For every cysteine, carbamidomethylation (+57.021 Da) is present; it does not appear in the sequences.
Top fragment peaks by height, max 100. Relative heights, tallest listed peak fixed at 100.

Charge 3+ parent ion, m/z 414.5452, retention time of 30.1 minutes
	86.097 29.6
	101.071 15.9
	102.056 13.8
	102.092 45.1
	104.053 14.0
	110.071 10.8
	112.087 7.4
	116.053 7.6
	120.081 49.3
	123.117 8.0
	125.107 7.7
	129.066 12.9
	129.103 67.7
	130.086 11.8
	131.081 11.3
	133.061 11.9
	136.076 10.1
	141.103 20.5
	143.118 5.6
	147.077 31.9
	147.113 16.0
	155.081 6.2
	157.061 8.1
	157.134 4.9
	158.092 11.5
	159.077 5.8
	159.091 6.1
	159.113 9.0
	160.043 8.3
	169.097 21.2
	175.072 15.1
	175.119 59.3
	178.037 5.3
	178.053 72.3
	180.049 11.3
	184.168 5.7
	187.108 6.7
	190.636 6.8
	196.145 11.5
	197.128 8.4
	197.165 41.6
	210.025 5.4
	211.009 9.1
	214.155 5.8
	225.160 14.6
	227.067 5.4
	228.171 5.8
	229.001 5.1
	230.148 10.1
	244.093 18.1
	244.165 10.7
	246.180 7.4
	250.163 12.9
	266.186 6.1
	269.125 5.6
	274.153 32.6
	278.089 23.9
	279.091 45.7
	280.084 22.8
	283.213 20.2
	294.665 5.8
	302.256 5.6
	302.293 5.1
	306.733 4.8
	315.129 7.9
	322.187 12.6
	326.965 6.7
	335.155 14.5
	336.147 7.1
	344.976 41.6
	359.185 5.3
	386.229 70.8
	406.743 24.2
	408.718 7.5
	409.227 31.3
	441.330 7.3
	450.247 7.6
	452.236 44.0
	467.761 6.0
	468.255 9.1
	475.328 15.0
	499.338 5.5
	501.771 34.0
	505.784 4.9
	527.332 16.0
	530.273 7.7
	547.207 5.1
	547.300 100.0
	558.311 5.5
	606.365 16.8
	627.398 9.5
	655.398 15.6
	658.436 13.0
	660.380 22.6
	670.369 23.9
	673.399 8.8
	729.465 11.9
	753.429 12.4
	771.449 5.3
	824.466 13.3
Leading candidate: SSDQAFMTKVK 90%
Formula: C53H88N14O18S | Theoretical neutral mass: 1240.6122 Da | Mass error: +1.3 ppm | Intensity explained: 19% | Bonds covered: 7 of 10 | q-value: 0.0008 | Protein match: Extrinsic protein in photosystem II (Esi_0099_0089, D8LUC2) | Protein positions: 108-118 | Species: Ectocarpus siliculosus | Neutral mass: 1240.614 Da | Order not fixed by the main ion series: D3-Q4, T8-K9
Peak labels: {"101.071": "immonium Q", "104.053": "immonium M", "120.081": "immonium F", "129.103": "y1-H2O", "130.086": "y1-NH3", "147.077": "a2", "147.113": "y1", "157.061": "b2-H2O", "175.072": "b2", "228.171": "y2-H2O", "246.180": "y2", "467.761": "y8-H2O++", "468.255": "y8-NH3++", "475.328": "y4", "606.365": "y5", "753.429": "y6", "824.466": "y7"}

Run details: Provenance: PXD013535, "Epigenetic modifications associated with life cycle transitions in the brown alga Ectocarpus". Sample organism: Ectocarpus siliculosus. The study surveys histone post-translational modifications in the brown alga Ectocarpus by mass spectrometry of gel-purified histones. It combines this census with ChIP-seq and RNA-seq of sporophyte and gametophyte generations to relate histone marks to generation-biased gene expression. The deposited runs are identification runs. Sample conditions: strain: Ec32; material: histones from isolated nuclei; extract: acid-extracted histones, SDS-PAGE gel band, protease digest. Proteins were digested with trypsin. Fragmentation: HCD; instrument: Q Exactive HF-X.